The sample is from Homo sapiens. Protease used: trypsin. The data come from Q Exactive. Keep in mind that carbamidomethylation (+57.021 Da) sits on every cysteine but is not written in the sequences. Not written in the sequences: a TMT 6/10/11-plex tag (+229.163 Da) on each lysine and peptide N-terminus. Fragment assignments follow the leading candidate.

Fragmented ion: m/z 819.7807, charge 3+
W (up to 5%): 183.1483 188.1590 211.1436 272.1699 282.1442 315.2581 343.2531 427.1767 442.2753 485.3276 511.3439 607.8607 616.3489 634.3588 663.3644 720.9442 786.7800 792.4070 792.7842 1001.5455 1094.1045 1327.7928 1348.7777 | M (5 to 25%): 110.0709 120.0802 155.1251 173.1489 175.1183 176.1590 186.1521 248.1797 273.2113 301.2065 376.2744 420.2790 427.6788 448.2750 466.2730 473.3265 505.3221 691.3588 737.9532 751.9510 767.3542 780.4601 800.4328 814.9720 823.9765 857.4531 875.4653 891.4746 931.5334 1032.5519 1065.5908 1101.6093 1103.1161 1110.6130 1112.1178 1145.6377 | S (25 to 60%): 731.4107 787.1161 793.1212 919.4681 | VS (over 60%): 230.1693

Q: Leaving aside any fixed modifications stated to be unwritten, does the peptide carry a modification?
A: Yes; phosphorylation on S12.

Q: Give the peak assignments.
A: 376.27 = y1 +K | 505.32 = y2 +E | 634.36 = y3 +E | 731.41 = y4 +P | 301.21 = b1 +A | 448.28 = b2 +F | 691.36 = b5 +GGE | 919.47 = b7 +EV | 1032.55 = b8 +I | 1145.64 = b9 +L | 751.95 = b10 2+ +K | 780.46 = b11 2+ +G | 616.35 = y3-H2O | 800.43 = y5-H3PO4 | 857.45 = y6-H3PO4 | 607.86 = y7-H3PO4 2+ | 1327.79 = y8-H3PO4 | 720.94 = y9-H3PO4 2+ | 875.47 = y11-NH3 2+ | 814.97 = b12-H3PO4 2+ | 273.21 = a1 | 420.28 = a2 | 663.36 = a5 | 891.47 = a7 | 787.12 = precursor-H3PO4 3+ | 120.08 = immonium F | 230.17 = whole tag

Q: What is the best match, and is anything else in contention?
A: AFGGEEVILKGS[Phospho]PEEK - 99%

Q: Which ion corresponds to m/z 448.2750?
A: The peak at m/z 448.2750 is assigned to b2, which represents the first 2 residues (AF), charge 1+.